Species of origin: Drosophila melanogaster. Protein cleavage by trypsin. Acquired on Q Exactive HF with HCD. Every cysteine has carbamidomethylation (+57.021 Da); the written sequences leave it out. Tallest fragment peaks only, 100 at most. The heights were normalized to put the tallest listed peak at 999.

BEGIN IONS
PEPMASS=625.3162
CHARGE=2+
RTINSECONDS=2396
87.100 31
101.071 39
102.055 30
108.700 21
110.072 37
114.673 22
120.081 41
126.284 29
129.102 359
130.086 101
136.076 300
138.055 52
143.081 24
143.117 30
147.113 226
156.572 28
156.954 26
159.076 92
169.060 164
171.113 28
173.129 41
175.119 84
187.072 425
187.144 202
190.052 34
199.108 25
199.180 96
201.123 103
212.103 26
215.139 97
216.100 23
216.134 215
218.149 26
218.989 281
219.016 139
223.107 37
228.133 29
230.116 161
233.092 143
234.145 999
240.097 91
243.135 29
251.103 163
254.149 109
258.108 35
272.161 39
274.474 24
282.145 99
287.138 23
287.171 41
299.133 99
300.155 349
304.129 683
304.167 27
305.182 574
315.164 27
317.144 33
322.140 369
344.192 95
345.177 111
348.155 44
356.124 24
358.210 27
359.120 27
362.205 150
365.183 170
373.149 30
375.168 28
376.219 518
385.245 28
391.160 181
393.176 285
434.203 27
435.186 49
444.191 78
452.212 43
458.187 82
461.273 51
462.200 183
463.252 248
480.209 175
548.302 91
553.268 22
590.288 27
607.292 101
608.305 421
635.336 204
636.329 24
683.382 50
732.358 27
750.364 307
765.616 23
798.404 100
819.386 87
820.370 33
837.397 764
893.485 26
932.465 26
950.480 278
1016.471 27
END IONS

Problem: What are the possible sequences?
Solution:
- EGLLSDSSVQSK: almost certain

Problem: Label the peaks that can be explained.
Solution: 101.07 (imm(Q)), 102.06 (a1), 129.10 (y1-H2O), 130.09 (y1-NH3), 147.11 (y1), 159.08 (a2), 169.06 (b2-H2O), 187.07 (b2), 216.13 (y2-H2O), 234.15 (y2), 272.16 (a3), 282.15 (b3-H2O), 300.16 (b3), 344.19 (y3-H2O), 345.18 (y3-NH3), 362.21 (y3), 461.27 (y4), 548.30 (y5), 635.34 (y6), 732.36 (y7-H2O), 750.36 (y7), 819.39 (y8-H2O), 820.37 (y8-NH3), 837.40 (y8), 932.47 (y9-H2O), 950.48 (y9)